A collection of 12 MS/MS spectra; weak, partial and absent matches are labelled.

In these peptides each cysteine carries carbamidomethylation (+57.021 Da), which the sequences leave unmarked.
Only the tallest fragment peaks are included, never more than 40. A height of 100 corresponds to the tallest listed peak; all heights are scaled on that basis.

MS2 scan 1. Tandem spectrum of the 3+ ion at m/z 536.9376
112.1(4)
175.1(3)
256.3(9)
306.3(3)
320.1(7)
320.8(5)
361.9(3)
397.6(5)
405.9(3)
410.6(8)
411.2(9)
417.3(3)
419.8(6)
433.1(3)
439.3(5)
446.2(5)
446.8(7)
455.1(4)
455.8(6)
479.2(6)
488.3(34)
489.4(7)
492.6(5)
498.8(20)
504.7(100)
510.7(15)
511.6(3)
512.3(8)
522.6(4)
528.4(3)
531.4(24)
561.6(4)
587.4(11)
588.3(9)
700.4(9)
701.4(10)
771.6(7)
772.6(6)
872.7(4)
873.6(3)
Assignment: RRES(ph)QTALVANQR, 95%
Chemical formula: C61H110N25O24P
Theoretical neutral mass: 1607.7893 Da
Precursor mass error: +1.0 ppm
Fragment ions: precursor-H3PO4+++ (504.7), y4+ (488.3), precursor-H2O+++ (531.4), y5+ (587.4), y6+ (700.4), b4-H3PO4++ (256.3), y7+ (771.6), b5-H3PO4++ (320.1), y4+ 13C (489.4), b6++ (419.8), b9++ (561.6), y8+ (872.7), y3+ (417.3), y1+ (175.1)

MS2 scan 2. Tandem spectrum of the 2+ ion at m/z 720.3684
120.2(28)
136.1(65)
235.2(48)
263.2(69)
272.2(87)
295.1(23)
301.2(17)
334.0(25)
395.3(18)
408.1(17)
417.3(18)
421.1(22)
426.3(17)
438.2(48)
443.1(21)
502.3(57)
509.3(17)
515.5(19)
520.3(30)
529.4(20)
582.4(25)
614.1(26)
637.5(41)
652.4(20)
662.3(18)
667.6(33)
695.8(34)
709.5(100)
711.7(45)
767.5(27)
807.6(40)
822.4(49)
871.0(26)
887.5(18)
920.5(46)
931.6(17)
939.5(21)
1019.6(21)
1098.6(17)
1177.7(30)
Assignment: YVASVLGLTPS(ph)PR, 98%
Chemical formula: C62H103N16O21P
Theoretical neutral mass: 1438.7221 Da
Precursor mass error: +0.1 ppm
Fragment ions: y7-H3PO4+ (709.5), y2+ (272.2), b2+ (263.2), b5-H2O+ (502.3), y8-H3PO4+ (822.4), a2+ (235.2), y4-H3PO4+ (438.2), y8+ (920.5), precursor-H2O++ (711.7), y5+ (637.5), y7+ (807.6), y11+ (1177.7), b5+ (520.3), b3+ (334.0), b4+ or y3-H2O+ (421.1), y9+ (1019.6), y6-H3PO4+ (652.4), y7-H2O++ (395.3)

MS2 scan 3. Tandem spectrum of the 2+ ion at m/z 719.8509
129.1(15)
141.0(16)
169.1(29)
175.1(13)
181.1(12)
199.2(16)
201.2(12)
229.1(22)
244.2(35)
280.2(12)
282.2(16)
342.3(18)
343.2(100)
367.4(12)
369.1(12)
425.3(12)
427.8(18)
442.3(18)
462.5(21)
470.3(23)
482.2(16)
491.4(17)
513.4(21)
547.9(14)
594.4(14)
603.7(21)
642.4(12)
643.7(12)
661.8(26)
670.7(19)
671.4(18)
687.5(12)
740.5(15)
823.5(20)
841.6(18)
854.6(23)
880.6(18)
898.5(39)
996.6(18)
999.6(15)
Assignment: LDLTGTS(ph)GTAVPAR, 90%; LDLTGT(ph)SGTAVPAR, 10%
Too few site-determining ions to place the modification firmly.
Chemical formula: C57H100N17O24P
Theoretical neutral mass: 1437.6865 Da
Precursor mass error: +0.5 ppm
Fragment ions, taking the likeliest candidate: y3+ (343.2), y10-H3PO4+ (898.5), y9++ (470.3), b2+ (229.1), y5+ (513.4), y7+ (671.4), y9-H3PO4+ (841.6), y4+ (442.3), y10+ (996.6), b3+ (342.3), b5-H2O+ (482.2), y8-H3PO4+ (740.5), y11-H3PO4+ (999.6), y1+ (175.1), a2+ (201.2), b4-H2O+ or y4-NH3+ (425.3)

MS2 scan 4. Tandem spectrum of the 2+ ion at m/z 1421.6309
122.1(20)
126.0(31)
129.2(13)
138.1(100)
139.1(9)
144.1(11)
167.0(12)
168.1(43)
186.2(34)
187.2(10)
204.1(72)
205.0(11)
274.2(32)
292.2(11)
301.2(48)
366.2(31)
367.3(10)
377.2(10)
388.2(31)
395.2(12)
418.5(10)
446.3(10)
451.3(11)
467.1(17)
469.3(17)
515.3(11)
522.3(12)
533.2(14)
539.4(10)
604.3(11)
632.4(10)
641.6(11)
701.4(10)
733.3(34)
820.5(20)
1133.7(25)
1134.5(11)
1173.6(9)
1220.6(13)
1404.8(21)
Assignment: no peptide assigned

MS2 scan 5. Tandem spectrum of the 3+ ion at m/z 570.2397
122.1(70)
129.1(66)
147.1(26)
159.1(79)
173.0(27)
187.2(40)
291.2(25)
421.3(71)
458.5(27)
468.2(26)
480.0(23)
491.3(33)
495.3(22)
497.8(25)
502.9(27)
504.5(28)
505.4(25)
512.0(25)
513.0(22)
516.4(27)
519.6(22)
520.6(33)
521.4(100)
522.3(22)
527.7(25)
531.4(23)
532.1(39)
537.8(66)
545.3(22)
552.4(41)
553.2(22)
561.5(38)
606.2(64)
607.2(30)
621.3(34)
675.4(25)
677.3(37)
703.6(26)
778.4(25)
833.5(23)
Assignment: none found

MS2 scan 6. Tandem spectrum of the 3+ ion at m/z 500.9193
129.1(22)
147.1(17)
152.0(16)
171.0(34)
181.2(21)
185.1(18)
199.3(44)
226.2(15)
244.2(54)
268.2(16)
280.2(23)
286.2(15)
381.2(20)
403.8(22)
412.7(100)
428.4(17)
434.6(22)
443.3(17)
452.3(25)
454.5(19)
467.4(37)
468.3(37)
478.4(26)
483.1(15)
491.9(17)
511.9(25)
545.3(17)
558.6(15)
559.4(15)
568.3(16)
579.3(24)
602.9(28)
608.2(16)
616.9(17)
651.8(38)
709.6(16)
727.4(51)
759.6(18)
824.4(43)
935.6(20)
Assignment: TPSLPT(ph)PPTREPK, 80%; TPS(ph)LPTPPTREPK, 15%
Too few site-determining ions to place the modification firmly.
Fragment ions, taking the likeliest candidate: y7++ (412.7), y2+ (244.2), y6+ (727.4), b2+ (199.3), y7+ (824.4), y11++ (651.8), precursor-H3PO4+++ (468.3), y12+++ (467.4), a2+ (171.0), y11-H3PO4++ (602.9), b6-H3PO4+ (579.3), y7-H2O++ (403.8), y1-H2O+ (129.1), b2-H2O+ (181.2), b4-H2O+ (381.2), y8-H3PO4++ (454.5), y1+ (147.1), y10++ (608.2), b3-H2O+ (268.2), y2-H2O+ (226.2), b3+ (286.2), y10-H3PO4++ (559.4)

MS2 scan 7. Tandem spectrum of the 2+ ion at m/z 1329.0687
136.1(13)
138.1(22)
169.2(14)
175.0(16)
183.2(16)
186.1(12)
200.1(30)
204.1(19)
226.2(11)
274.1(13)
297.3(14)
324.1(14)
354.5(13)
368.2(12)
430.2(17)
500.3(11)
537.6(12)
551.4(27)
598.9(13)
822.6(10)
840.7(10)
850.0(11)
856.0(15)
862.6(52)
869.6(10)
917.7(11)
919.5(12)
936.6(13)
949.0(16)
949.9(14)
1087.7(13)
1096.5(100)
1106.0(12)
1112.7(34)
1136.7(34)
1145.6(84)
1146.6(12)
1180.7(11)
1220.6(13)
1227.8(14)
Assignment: unknown

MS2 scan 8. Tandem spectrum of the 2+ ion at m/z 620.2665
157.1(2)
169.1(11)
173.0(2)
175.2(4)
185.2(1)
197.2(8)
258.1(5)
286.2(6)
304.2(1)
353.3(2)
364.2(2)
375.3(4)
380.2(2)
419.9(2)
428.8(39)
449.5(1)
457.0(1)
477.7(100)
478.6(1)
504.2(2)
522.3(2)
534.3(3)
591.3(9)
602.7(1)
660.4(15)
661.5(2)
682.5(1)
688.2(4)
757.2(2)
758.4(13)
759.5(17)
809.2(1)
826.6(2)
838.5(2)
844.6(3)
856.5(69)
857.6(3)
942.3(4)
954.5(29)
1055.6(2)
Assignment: DGIPVS(ph)SEAER, 95%
Chemical formula: C47H79N14O23P
Theoretical neutral mass: 1238.5180 Da
Precursor mass error: +0.4 ppm
Fragment ions: y8++ (477.7), y8-H3PO4+ (856.5), y8-H3PO4++ (428.8), y8+ (954.5), y7-H3PO4+ (759.5), y6-H3PO4+ (660.4), y6+ (758.4), y5+ (591.3), a3+ (258.1), y1+ (175.2), y3+ (375.3), y8-H3PO4+ 13C (857.6), y9++ (534.3), b2+ (173.0), b9-H3PO4+ (838.5), y6-H3PO4+ 13C (661.5), y2+ (304.2)

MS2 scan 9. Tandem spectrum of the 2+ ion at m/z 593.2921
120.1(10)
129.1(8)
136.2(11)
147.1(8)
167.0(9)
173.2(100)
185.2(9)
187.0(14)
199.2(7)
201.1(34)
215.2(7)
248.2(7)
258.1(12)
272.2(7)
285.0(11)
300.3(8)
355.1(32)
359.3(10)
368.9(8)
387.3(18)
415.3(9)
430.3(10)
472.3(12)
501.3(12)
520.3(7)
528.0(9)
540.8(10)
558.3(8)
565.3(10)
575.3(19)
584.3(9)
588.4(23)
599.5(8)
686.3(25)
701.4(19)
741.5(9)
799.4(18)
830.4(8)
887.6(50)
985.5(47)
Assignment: SLGEISALTS(ph)K, 80%; SLGEISALT(ph)SK, 20%
Too few site-determining ions to place the modification firmly.
Fragment ions, taking the likeliest candidate: a2+ (173.2), y9-H3PO4+ (887.6), y9+ (985.5), b2+ (201.1), y6+ (686.3), y6-H3PO4+ (588.4), y7-H3PO4+ (701.4), b4+ (387.3), y7+ (799.4), y5-H3PO4+ (501.3), b3+ (258.1), a5+ (472.3), a4+ (359.3), y10-H2O++ (540.8), y4-H3PO4+ (430.3), y3+ (415.3), precursor-H2O++ (584.3), y1-H2O+ (129.1), y5++ (300.3), y8-H3PO4+ (830.4), y1+ (147.1)

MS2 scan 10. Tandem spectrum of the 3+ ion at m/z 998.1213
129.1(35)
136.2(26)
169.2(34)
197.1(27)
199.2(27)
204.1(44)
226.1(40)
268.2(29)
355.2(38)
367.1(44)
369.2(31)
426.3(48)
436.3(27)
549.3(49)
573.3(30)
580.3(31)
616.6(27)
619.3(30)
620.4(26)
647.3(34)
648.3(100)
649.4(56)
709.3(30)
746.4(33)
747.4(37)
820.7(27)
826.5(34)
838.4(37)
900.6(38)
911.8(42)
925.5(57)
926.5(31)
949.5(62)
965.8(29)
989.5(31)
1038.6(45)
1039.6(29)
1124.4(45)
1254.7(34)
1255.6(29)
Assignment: none found

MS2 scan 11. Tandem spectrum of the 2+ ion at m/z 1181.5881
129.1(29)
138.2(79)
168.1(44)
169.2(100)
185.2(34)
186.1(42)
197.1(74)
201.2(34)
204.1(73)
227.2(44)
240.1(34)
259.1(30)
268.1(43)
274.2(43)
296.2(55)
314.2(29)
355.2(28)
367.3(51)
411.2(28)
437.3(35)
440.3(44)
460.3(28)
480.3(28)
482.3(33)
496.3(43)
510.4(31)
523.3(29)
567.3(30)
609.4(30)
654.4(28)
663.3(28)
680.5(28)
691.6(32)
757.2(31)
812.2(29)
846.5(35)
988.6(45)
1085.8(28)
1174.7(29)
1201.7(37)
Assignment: no peptide assigned

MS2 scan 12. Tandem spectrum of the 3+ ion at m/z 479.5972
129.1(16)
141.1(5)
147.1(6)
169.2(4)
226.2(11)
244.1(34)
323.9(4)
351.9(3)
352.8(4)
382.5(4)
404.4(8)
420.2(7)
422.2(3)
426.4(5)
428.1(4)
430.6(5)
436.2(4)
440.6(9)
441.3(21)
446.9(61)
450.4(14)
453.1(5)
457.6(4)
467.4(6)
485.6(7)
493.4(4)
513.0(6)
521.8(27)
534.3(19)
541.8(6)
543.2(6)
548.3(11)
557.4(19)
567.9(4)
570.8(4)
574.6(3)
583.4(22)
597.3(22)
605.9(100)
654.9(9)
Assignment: KPAPPRPKPPS(ph)GK, 99%
Chemical formula: C62H106N19O18P
Theoretical neutral mass: 1435.7701 Da
Precursor mass error: -0.2 ppm
Fragment ions: y12-H3PO4++ or y11++ (605.9), precursor-H3PO4+++ (446.9), y10-H3PO4++ (521.8), y11-H2O++ or b12-H3PO4++ (597.3), y11-H3PO4++ (557.4), b10++ (534.3), y1-H2O+ (129.1), y5-NH3+ (548.3), b2+ (226.2), y12++ (654.9), y1+ (147.1), y10++ (570.8)

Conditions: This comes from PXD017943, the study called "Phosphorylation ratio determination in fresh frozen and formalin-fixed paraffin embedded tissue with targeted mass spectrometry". Source species: Homo sapiens. Instrument used: Orbitrap Fusion Lumos. Low-resolution MS/MS; allow 0.5 m/z on fragment masses.